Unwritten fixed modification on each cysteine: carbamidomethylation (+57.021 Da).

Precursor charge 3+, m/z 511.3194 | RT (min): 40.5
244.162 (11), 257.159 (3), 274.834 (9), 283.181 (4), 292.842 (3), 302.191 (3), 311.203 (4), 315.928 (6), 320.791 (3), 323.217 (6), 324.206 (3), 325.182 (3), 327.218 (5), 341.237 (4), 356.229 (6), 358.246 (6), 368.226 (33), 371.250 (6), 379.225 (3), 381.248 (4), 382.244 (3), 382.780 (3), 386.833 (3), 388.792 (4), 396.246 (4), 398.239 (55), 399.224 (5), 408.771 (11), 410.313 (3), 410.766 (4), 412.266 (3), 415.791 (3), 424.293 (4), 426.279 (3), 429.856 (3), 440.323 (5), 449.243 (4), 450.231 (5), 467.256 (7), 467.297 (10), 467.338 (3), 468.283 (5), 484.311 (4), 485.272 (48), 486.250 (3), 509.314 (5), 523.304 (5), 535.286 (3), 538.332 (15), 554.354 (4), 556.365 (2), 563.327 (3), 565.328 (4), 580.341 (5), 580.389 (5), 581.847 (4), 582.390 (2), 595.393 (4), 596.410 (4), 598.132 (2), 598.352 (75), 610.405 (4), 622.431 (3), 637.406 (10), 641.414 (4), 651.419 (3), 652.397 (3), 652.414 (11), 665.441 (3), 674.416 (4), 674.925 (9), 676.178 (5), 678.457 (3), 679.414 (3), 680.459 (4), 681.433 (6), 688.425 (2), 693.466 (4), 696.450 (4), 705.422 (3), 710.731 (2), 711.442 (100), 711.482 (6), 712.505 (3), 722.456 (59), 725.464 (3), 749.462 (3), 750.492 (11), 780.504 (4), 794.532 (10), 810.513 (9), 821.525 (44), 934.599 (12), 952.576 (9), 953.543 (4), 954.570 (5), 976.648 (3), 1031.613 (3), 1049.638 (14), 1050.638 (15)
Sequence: ALGLKPAAVLLSPGPK
Confidence: near certain
Modified residues: none | Formula: C72H126N18O18 | Monoisotopic mass: 1530.9497 Da | Mass error: -8.7 ppm | Share of listed intensity explained: 57% | Bond coverage: 10 of 15 | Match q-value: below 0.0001 | Source protein: Anthranilate synthase component II/para-aminobenzoate synthase glutamine amidotransferase component II (CCNA_01974, A0A0H3C7W3) | Precursor neutral mass: 1530.936 Da | Cleavage: one end was not made by the enzyme | Residues whose order the peaks leave open: A1-L2, G3-K5, P13-G14, P15-K16
What each peak is:
ion	m/z
y2	244.162
y4	398.239
y5	485.272
y6	598.352
y7	711.442
y7++	356.229
y8	810.513
y10	952.576
y11	1049.638
y14++	674.416
b6	580.389
b7	651.419
b8	722.456
b9	821.525
b10	934.599
y5-H2O	467.256
y6-H2O	580.341
y10-NH3++	468.283
y11-H2O	1031.613
y13-NH3++	637.406
b8-NH3	705.422
y11 iso1	1050.638

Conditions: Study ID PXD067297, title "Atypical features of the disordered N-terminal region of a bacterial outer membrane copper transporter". Biological source: Caulobacter vibrioides NA1000. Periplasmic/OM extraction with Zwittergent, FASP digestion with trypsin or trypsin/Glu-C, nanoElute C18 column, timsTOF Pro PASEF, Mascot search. The digestion used trypsin. Which instrument? timsTOF Pro.